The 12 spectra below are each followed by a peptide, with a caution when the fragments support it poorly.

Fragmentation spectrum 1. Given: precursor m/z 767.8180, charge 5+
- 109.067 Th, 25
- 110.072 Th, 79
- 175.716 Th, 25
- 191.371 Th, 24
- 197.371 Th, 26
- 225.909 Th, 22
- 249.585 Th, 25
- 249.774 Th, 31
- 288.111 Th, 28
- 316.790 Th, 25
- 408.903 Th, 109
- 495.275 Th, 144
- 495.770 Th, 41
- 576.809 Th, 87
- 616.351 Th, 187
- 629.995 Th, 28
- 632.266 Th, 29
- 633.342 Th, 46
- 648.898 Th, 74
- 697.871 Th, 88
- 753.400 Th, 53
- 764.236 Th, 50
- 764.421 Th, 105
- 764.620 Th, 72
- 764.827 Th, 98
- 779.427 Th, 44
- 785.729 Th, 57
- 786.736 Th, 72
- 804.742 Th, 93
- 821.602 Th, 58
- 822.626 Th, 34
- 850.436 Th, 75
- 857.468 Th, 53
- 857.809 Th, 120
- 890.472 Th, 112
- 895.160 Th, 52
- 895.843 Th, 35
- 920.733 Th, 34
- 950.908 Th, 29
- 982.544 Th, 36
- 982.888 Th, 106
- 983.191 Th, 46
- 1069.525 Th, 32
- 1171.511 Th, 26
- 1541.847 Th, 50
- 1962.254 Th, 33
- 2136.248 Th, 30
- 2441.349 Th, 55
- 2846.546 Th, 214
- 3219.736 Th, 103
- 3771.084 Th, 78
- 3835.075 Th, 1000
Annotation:
ion	m/z
Imm-H	110.07
b7²⁺	495.28
b8²⁺	576.81
b4	616.35
b9²⁺	633.34
b10²⁺	697.87
b5	753.40
parent-NH3⁵⁺	764.42
parent-NH3⁵⁺ M+1	764.62
parent-NH3⁵⁺ M+2	764.83
y4	779.43
y13²⁺	850.44
y19³⁺	857.47
y19³⁺ M+1	857.81
b6	890.47
y20³⁺	895.16
y22³⁺	982.54
y23²⁺	1541.85
b15	2136.25
y18	2441.35
y21	2846.55
y24	3219.74
parent	3835.08
First choice: (tmt)-ALSDHHVYLEGTLLK(tmt)PNM(ox)VTPGHAC(pam)TQK(tmt)
Assignment confidence: strong, 90%
Share of listed intensity explained: 69%
Bonds covered: 9 of 27
Order taken from the database: A1-D4, G11-K15, P16-A24, C25-K28

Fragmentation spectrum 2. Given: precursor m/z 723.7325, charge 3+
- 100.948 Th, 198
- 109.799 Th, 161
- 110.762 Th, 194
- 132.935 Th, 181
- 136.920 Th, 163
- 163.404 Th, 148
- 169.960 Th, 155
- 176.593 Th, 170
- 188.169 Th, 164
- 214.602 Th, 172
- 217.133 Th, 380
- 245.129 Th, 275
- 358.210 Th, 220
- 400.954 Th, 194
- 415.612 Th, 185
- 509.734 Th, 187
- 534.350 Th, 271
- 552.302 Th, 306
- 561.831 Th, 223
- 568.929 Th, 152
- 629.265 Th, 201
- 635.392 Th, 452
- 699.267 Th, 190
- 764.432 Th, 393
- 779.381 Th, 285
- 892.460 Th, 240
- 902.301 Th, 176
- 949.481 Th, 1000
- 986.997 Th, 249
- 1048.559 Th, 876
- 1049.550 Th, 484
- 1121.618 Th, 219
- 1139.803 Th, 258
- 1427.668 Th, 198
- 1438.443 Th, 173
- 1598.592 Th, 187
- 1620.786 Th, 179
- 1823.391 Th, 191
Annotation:
ion	m/z
internal-PFL	358.21
y3	534.35
y4	635.39
y5	764.43
b5	779.38
b6	892.46
b7	949.48
b8	1048.56
y8	1121.62
First choice: (tmt)-EFADSLGVPFLETSAK(tmt)
Assignment confidence: strong, 90%
Share of listed intensity explained: 39%
Bonds covered: 7 of 15
Order taken from the database: E1-S5, P9-L11, S14-K16

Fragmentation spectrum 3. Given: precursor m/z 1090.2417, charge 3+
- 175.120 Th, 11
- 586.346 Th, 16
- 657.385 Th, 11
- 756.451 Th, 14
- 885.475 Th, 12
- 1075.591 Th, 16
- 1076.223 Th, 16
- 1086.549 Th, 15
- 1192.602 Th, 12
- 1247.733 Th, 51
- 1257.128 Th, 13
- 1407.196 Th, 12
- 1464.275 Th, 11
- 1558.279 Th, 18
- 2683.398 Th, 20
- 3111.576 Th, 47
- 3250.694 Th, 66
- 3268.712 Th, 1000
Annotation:
ion	m/z
y1	175.12
b3	586.35
b4	657.39
b5	756.45
b6	885.48
y20²⁺	1192.60
y9	1247.73
y21²⁺	1257.13
y23	2683.40
parent	3268.71
First choice: (tmt)-NLEAVETLGSTSTIC(pam)SDK(tmt)TGTLTQNR
Assignment confidence: weak, 60%
Competing matches: other [weak, 40%]

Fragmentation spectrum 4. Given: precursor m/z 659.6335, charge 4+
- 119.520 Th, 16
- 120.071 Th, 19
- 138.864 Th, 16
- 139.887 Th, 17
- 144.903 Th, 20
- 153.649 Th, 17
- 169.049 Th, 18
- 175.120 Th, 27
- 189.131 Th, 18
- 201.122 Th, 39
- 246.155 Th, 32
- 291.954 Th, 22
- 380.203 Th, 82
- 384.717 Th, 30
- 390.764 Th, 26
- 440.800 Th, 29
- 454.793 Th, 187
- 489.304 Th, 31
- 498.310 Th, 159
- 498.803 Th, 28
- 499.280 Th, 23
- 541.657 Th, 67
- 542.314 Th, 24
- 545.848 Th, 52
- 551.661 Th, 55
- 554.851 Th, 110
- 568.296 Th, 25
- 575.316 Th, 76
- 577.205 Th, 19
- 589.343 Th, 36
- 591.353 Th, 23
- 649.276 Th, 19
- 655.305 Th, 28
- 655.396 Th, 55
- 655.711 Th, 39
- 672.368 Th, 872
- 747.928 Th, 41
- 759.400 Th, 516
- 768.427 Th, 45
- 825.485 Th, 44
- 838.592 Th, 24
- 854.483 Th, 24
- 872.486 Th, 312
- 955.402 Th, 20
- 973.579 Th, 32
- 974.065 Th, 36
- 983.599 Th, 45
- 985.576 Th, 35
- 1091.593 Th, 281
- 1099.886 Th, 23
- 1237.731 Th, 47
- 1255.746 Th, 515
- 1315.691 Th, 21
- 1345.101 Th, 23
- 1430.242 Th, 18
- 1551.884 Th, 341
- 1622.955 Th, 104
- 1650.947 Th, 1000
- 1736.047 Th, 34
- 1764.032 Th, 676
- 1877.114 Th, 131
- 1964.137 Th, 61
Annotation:
ion	m/z
y1	175.12
internal-LS	201.12
y2	246.16
y7²⁺	380.20
y5	575.32
b8²⁺	591.35
b16³⁺	655.40
y6	672.37
b11²⁺	747.93
y7	759.40
y8-H2O	854.48
y8	872.49
b16-H2O²⁺	973.58
b16-NH3²⁺	974.07
y9	985.58
b12	1551.88
a13	1622.96
b13	1650.95
a14	1736.05
b14	1764.03
b15	1877.11
b16	1964.14
First choice: (tmt)-RLVSRPQDALEGVILSPSLEAR
Assignment confidence: strong, 90%
Share of listed intensity explained: 67%
Bonds covered: 10 of 21
Order taken from the database: R1-D8, A9-E11, S18-E20

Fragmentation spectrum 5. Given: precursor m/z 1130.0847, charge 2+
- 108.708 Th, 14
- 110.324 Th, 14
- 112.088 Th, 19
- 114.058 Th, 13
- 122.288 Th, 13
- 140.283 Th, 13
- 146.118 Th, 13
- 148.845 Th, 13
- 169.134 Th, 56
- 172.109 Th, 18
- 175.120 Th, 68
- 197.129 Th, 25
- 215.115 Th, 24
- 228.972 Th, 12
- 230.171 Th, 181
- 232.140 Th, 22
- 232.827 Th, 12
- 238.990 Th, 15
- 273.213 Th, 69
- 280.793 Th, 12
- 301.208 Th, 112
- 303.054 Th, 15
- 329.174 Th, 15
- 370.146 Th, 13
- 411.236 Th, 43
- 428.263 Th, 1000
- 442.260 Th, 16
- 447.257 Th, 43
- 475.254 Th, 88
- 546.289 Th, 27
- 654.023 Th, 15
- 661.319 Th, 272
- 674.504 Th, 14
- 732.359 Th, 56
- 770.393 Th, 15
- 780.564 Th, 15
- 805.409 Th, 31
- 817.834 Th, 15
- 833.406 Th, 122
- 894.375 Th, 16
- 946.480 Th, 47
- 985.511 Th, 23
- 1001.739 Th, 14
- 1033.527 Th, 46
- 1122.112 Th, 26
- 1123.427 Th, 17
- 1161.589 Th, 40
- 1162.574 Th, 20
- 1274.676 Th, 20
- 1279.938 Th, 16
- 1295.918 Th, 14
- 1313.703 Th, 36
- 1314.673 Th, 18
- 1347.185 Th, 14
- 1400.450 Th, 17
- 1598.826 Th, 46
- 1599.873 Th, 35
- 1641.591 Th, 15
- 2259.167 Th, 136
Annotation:
ion	m/z
Imm-R-NH3	112.09
internal-PV-CO	169.13
y1	175.12
internal-PV	197.13
y2-NH3	215.12
tag ion	230.17
y2	232.14
a1	273.21
b1	301.21
y4-NH3	411.24
y4	428.26
a2	447.26
b2	475.25
b3	546.29
b4	661.32
b5	732.36
a6	805.41
b6	833.41
b7	946.48
y9	985.51
b8	1033.53
b9	1161.59
b10	1274.68
y12	1313.70
parent	2259.17
First choice: (tmt)-AC(pam)ADATLSQITNNIDPVGR
Assignment confidence: very strong, 99%
Share of listed intensity explained: 82%
Bonds covered: 13 of 18
Order taken from the database: T11-D15, P16-V17

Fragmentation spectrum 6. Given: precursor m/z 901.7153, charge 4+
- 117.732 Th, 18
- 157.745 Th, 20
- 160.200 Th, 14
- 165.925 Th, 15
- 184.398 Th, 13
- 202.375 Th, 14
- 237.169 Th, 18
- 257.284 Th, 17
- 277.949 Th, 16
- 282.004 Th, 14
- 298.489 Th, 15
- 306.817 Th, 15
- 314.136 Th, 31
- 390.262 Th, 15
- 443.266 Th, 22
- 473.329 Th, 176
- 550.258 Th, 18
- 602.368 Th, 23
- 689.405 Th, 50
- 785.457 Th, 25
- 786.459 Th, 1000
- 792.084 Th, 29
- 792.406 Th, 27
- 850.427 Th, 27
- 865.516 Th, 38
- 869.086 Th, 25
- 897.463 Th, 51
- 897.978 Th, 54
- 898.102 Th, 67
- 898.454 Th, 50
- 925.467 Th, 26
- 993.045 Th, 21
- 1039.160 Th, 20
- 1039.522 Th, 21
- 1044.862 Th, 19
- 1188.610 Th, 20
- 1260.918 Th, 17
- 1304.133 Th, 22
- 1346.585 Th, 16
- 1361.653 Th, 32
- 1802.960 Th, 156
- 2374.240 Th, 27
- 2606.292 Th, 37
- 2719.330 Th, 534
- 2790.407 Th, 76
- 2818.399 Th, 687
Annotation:
ion	m/z
y2²⁺	237.17
internal-PSE	314.14
y6²⁺	443.27
y2	473.33
y3	602.37
y4	689.41
y5	786.46
b14³⁺	792.08
b3	865.52
b16³⁺	869.09
parent-NH3⁴⁺	897.46
y20-NH3²⁺	1361.65
b14	2374.24
b17	2719.33
a18	2790.41
b18	2818.40
First choice: (tmt)-YK(tmt)DSAQK(tmt)DDMIFEDC(pam)GNVPSEPK(tmt)
Assignment confidence: strong, 90%
Share of listed intensity explained: 77%
Bonds covered: 8 of 22
Order taken from the database: Y1-D3, S4-D14, C15-G16, P22-K23

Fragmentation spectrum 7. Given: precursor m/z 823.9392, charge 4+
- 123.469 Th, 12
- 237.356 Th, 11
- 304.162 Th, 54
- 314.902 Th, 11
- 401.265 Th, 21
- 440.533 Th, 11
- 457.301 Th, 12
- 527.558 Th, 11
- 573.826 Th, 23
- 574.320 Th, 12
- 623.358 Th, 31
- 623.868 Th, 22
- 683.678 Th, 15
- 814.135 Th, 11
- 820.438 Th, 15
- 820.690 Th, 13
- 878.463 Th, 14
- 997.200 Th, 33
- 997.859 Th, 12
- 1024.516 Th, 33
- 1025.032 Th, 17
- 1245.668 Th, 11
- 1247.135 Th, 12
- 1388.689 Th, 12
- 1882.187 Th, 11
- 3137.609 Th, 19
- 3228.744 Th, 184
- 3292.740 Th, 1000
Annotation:
ion	m/z
y2	304.16
b3²⁺	401.27
b6²⁺	573.83
b7²⁺	623.36
b20³⁺	997.20
y15²⁺	1024.52
parent	3292.74
First choice: (tmt)-VK(tmt)DTEDVPM(ox)ILVGNK(tmt)C(pam)DLEDER
Assignment confidence: weak, 60%
Competing matches: other [weak, 40%]

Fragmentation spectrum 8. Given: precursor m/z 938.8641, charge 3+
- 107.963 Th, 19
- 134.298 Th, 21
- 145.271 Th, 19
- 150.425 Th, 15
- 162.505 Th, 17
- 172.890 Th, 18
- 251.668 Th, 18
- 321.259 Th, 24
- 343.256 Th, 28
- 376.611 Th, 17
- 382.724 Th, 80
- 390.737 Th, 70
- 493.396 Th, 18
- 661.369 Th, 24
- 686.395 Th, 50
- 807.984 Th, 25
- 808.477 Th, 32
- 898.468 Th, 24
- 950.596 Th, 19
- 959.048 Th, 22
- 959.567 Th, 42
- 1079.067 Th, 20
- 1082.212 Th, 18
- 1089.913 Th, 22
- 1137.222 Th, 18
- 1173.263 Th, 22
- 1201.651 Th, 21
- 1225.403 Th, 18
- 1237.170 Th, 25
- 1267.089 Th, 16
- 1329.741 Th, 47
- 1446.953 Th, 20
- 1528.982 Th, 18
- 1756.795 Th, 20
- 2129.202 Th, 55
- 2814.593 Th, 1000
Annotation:
ion	m/z
b1	343.26
y7	686.40
y13²⁺	807.98
y9	898.47
b13²⁺	959.05
b15	2129.20
parent	2814.59
First choice: (tmt)-LSQTPESLDFLK(tmt)VPDQGVAGVR
Assignment confidence: weak, 60%
Competing matches: other [weak, 40%]

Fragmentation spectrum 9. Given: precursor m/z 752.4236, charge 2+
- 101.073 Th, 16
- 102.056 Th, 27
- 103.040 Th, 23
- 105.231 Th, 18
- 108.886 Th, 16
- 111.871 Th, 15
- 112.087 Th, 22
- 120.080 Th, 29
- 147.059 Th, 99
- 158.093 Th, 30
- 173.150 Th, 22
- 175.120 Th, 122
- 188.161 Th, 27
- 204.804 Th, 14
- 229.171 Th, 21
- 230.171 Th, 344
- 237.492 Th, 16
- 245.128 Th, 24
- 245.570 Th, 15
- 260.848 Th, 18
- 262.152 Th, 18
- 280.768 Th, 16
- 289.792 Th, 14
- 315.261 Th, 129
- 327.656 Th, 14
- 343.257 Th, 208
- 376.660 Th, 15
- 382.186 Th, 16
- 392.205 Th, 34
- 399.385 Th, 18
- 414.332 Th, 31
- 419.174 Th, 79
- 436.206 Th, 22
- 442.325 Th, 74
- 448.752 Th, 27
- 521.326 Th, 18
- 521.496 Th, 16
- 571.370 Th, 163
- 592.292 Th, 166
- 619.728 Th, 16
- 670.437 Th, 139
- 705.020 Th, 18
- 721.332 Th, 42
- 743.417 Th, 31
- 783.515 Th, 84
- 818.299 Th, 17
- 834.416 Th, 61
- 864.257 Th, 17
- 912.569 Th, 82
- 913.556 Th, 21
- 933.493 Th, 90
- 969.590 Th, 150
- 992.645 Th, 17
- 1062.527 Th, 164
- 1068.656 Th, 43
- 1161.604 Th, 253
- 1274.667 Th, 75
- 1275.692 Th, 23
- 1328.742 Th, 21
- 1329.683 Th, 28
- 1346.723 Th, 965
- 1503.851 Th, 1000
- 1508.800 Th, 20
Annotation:
ion	m/z
Imm-E	102.06
Imm-R-NH3	112.09
y1-NH3	158.09
y1	175.12
tag ion	230.17
y2-NH3	245.13
y2	262.15
a1	315.26
b1	343.26
a2	414.33
y3-NH3	419.17
y3	436.21
b2	442.33
b3	571.37
y5	592.29
b4	670.44
y6	721.33
parent-H2O²⁺	743.42
b5	783.52
y7	834.42
b6	912.57
y8	933.49
b7	969.59
y9	1062.53
b8	1068.66
y10	1161.60
parent	1503.85
First choice: (tmt)-LVEVLEGVC(pam)SR
Assignment confidence: very strong, 99%
Share of listed intensity explained: 67%
Bonds covered: 10 of 10
Order taken from the database: none

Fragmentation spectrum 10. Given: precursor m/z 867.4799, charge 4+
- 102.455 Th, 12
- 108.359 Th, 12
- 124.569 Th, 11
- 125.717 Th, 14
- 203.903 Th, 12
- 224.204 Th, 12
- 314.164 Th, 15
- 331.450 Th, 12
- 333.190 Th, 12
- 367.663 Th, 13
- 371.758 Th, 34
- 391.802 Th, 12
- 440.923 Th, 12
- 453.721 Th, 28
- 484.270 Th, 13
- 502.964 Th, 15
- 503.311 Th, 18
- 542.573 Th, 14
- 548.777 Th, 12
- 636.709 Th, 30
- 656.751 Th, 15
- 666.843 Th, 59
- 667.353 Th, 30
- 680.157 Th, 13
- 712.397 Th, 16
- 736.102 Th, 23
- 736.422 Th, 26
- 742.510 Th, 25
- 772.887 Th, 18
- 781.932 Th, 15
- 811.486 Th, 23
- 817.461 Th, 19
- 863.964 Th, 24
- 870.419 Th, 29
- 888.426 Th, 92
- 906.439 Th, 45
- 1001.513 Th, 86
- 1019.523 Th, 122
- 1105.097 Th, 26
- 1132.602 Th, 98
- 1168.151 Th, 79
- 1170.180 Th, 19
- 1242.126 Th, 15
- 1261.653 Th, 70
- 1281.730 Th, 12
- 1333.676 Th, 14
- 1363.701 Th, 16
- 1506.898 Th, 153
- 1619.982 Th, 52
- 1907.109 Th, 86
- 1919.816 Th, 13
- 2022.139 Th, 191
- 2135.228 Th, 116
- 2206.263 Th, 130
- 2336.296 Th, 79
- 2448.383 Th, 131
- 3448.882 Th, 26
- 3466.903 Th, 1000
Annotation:
ion	m/z
y4²⁺	371.76
y11³⁺	502.96
y17³⁺	736.10
y4	742.51
b8-H2O	888.43
b8	906.44
b9-H2O	1001.51
b9	1019.52
b10	1132.60
y18²⁺	1168.15
b11	1261.65
y11	1506.90
y12	1619.98
y14	1907.11
y15	2022.14
y16	2135.23
y17	2206.26
y19	2448.38
parent	3466.90
First choice: (tmt)-DGSASGTTLLEALDC(pam)ILPPTRPTDK(tmt)PLR
Assignment confidence: strong, 90%
Share of listed intensity explained: 77%
Bonds covered: 10 of 27
Order taken from the database: D1-T8, C15-I16, P18-D24, K25-R28

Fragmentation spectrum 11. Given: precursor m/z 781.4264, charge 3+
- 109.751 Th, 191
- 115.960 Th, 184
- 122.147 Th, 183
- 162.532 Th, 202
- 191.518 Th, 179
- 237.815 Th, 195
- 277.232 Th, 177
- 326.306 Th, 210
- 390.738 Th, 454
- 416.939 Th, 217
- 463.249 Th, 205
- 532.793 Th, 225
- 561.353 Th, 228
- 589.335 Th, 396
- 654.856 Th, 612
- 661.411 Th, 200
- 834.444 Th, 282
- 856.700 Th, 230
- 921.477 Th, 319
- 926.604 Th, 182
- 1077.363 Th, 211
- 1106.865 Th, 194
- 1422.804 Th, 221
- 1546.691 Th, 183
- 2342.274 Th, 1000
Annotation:
ion	m/z
b5²⁺	532.79
y4	561.35
b6²⁺	589.34
b7²⁺	654.86
y7	834.44
y8	921.48
First choice: (tmt)-SK(tmt)DTC(pam)IMISGESGAGK(tmt)
Assignment confidence: strong, 90%
Share of listed intensity explained: 30%
Bonds covered: 6 of 15
Order taken from the database: S1-C5, G10-S12, G13-K16

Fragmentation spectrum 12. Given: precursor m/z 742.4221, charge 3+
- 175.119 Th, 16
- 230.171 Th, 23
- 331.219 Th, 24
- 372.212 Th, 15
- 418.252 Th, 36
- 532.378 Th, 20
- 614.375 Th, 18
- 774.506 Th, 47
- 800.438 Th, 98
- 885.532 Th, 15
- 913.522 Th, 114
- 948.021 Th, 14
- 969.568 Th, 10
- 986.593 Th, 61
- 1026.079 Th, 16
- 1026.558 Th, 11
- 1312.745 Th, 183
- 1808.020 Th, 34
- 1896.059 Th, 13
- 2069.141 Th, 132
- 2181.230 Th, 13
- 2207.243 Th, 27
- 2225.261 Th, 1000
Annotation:
ion	m/z
y1	175.12
tag ion	230.17
b1	331.22
b2	418.25
y2	532.38
b4	614.38
y4	774.51
b6	800.44
a7	885.53
b7	913.52
y16²⁺	948.02
y6-NH3	969.57
y6	986.59
b16²⁺	1026.08
y10	1312.75
y15	1808.02
parent	2225.26
First choice: (tmt)-TSPVEGLPGTAPDLEK(tmt)R
Assignment confidence: very strong, 99%
Share of listed intensity explained: 89%
Bonds covered: 9 of 16
Order taken from the database: P3-V4, E5-G6, P8-A11, P12-D13, L14-E15

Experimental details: Sample origin: Mus musculus. Digestion enzyme: trypsin. Analysis was carried out on LTQ Orbitrap Velos. Where isotope peaks gave a fragment's charge, it was converted to its singly charged m/z.